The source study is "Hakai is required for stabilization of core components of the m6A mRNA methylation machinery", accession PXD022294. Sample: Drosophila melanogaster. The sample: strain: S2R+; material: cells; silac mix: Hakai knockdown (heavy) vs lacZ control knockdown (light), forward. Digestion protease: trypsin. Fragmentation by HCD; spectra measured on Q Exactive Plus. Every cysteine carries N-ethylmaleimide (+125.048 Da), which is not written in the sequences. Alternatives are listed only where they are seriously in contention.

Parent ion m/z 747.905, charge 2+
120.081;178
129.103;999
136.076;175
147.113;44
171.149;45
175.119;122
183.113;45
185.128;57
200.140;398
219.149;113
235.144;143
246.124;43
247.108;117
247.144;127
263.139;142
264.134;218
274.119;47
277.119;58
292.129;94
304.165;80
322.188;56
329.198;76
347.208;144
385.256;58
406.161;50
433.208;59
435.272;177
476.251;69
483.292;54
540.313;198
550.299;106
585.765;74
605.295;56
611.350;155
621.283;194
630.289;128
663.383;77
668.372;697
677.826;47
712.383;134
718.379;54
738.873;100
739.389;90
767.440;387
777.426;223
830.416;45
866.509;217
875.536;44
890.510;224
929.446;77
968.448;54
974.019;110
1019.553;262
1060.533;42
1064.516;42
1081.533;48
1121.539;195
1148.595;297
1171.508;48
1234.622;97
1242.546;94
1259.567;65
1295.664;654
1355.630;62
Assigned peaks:
m/z 120.081: imm(F)
m/z 175.119: y_1
m/z 183.113: b_2-NH3
m/z 200.140: b_2
m/z 322.188: y_2
m/z 329.198: b_3-H2O
m/z 347.208: b_3
m/z 406.161: int. FEE
m/z 435.272: y_3
m/z 476.251: b_4
m/z 550.299: y_4
m/z 605.295: b_5
m/z 663.383: y_5
m/z 712.383: y_11(2+)
m/z 718.379: b_6
m/z 739.389: precursor-NH3(2+)
m/z 777.426: y_6
m/z 890.510: y_7
m/z 1019.553: y_8
m/z 1060.533: b_9
m/z 1148.595: y_9
m/z 1295.664: y_10
Top hit: AKFEELNLDLFR (prob. 99%)
Mods: none; Formula: C69H107N17O20; Monoisotopic mass: 1493.7878 Da; Matched intensity: 38%; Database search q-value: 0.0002; Protein: Endoplasmic reticulum chaperone BiP (Hsc70-3, P29844); Organism: Drosophila melanogaster; Precursor neutral mass: 1493.795 Da; Residues whose order the peaks leave open: none